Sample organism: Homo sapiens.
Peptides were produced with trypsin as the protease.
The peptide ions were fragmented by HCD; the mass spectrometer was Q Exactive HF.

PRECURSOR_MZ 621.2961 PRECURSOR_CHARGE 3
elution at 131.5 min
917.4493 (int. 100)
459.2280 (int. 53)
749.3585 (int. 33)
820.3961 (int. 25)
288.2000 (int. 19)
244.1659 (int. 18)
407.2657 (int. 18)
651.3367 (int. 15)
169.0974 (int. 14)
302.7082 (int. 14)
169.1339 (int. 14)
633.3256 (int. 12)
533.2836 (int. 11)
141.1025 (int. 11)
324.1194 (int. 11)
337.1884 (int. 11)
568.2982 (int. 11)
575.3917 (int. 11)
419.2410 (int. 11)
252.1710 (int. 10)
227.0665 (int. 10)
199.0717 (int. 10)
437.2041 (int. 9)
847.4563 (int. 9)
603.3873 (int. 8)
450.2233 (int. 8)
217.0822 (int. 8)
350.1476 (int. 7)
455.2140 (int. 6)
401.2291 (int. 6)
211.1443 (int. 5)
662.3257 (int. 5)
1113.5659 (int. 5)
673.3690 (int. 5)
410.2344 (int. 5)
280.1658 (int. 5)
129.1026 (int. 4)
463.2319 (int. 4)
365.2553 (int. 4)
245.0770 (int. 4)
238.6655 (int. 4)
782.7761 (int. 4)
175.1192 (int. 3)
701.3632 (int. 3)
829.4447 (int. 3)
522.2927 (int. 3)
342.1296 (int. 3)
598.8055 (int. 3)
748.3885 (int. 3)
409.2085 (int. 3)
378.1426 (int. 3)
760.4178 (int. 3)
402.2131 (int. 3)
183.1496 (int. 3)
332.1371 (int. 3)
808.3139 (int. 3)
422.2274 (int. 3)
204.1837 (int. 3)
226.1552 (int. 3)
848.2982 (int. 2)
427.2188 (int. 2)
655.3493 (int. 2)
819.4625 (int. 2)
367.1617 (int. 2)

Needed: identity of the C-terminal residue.
Arginine (R).

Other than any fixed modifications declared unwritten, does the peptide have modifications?
Yes, phosphorylation on T6.

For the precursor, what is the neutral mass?
The expression (m/z − 1.00728) × 3 evaluates to 1860.866 Da.

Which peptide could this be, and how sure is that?
1. EDPLLT(+79.97)PVPASENPFR	99%

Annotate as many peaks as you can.
- 917.4493: y8
- 459.2280: y8²⁺
- 749.3585: y6
- 820.3961: y7
- 651.3367: b6-H3PO4
- 169.0974: internal-PA
- 533.2836: y4
- 141.1025: internal-PA-CO
- 324.1194: b3-H2O
- 568.2982: b5
- 419.2410: y3
- 227.0665: b2-H2O
- 437.2041: b4-H2O
- 847.4563: b8-H3PO4
- 450.2233: y8-H2O²⁺
- 217.0822: a2
- 455.2140: b4
- 401.2291: y3-H2O
- 211.1443: internal-PL
- 662.3257: y5
- 1113.5659: y10
- 245.0770: b2
- 175.1192: y1
- 701.3632: internal-PLLT(+79.97)PV
- 342.1296: b3
- 598.8055: y11-H3PO4²⁺
- 748.3885: b7-H3PO4
- 378.1426: internal-T(+79.97)PV
- 760.4178: y14-H3PO4²⁺
- 402.2131: y3-NH3
- 183.1496: internal-PL-CO
- 427.2188: a4
- 655.3493: y12-H3PO4²⁺

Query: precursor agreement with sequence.
The m/z should be 621.2959 in theory, so the error is +0.3 ppm.

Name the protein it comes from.
Guanine nucleotide-binding protein G(I)/G(S)/G(O) subunit gamma-2 (GNG2, P59768), residues 47 to 62.

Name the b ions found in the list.
b2, b3, b4 and b5.

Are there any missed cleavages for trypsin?
None present.